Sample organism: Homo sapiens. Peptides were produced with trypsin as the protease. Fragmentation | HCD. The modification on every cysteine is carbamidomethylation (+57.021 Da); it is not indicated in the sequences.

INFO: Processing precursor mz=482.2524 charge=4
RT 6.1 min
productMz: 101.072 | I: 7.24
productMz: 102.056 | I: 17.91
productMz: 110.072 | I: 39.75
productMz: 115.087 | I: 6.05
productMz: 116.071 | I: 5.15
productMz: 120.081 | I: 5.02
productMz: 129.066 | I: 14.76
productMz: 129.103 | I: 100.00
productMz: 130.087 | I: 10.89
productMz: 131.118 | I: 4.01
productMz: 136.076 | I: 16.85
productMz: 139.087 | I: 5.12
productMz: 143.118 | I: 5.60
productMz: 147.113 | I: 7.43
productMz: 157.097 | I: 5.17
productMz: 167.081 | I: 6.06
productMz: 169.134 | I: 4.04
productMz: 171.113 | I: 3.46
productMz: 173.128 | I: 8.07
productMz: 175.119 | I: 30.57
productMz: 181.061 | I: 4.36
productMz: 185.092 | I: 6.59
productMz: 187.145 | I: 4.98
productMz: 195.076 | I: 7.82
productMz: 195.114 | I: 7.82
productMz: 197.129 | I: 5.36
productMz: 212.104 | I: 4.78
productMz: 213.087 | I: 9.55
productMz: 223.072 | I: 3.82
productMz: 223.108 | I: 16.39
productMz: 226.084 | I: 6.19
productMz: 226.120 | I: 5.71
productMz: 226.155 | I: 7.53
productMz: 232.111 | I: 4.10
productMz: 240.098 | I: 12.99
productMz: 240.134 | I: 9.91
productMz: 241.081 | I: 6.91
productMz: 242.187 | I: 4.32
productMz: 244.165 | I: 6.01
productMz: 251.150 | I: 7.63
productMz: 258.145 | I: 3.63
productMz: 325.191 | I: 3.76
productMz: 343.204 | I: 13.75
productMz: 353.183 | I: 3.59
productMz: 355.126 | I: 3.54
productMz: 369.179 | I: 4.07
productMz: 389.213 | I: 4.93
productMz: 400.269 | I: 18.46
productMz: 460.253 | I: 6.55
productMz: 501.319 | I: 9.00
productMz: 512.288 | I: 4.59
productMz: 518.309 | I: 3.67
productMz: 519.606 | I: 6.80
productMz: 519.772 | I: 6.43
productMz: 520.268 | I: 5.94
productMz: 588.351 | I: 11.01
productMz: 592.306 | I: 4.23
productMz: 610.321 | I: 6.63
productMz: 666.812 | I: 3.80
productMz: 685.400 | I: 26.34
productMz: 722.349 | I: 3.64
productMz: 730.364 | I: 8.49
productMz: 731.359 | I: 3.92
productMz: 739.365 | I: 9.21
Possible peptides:
- EQLKEELQENPSTPKR (highly likely, 90%)
PTMs: none
Chemical formula: C81H136N24O30
Calculated mass: 1924.9854 Da
Mass error: -2.6 ppm
Intensity explained: 30%
From protein: Serine/threonine-protein kinase TAO2 (TAOK2, Q9UL54)
Organism: Homo sapiens
Order taken from the database: E1-N10, P14-K15
Peak identities: 101.072 [imm(Q)], 102.056 [a1], 175.119 [y1], 240.098 [b2-H2O], 241.081 [b2-NH3], 343.204 [y6++], 353.183 [b3-H2O], 400.269 [y3], 501.319 [y4], 519.772 [y9-H2O++], 520.268 [y9-NH3++], 588.351 [y5], 610.321 [b5-H2O], 685.400 [y6], 739.365 [b6-H2O]